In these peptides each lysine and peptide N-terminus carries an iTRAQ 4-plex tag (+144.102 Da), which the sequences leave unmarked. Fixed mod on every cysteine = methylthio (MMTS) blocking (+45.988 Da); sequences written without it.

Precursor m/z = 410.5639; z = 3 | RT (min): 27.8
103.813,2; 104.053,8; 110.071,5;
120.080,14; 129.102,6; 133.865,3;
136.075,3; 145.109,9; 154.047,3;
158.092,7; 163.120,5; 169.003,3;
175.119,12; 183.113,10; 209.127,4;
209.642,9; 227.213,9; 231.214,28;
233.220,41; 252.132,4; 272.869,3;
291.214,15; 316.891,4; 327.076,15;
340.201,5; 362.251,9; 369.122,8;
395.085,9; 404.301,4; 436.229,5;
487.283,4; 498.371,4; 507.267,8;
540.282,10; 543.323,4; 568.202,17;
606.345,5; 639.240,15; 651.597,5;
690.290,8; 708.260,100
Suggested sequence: QYAVFDAK
Probability: 0.90
PTMs: only the fixed ones
Theoretical neutral mass: 1228.6696 Da
Explained intensity: 14%
Bonds covered: 4 of 7
Peak assignments:
103.813,2 unknown; 104.053,8 unknown; 110.071,5 unknown;
120.080,14 immonium F; 129.102,6 unknown; 133.865,3 unknown;
136.075,3 immonium Y; 145.109,9 intact tag; 154.047,3 unknown;
158.092,7 unknown; 163.120,5 unknown; 169.003,3 unknown;
175.119,12 unknown; 183.113,10 unknown; 209.127,4 unknown;
209.642,9 unknown; 227.213,9 unknown; 231.214,28 unknown;
233.220,41 unknown; 252.132,4 unknown; 272.869,3 unknown;
291.214,15 y1; 316.891,4 unknown; 327.076,15 unknown;
340.201,5 unknown; 362.251,9 y2; 369.122,8 unknown;
395.085,9 unknown; 404.301,4 unknown; 436.229,5 b2;
487.283,4 unknown; 498.371,4 unknown; 507.267,8 b3;
540.282,10 unknown; 543.323,4 unknown; 568.202,17 unknown;
606.345,5 unknown; 639.240,15 unknown; 651.597,5 unknown;
690.290,8 unknown; 708.260,100 unknown

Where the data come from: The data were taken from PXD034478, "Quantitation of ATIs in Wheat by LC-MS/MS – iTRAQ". Species in the dataset: Triticum aestivum and Triticum turgidum subsp. durum. Recorded for this sample: material: wholemeal flour (grain); extract: total extractable protein (50% 1-propanol, Tris-HCl, DTT), tryptic peptides; itraq mix: control cultivar (114, 116) and ATI-silenced line (115, 117). Peptides were produced with trypsin as the protease. Instrument | Q Exactive HF.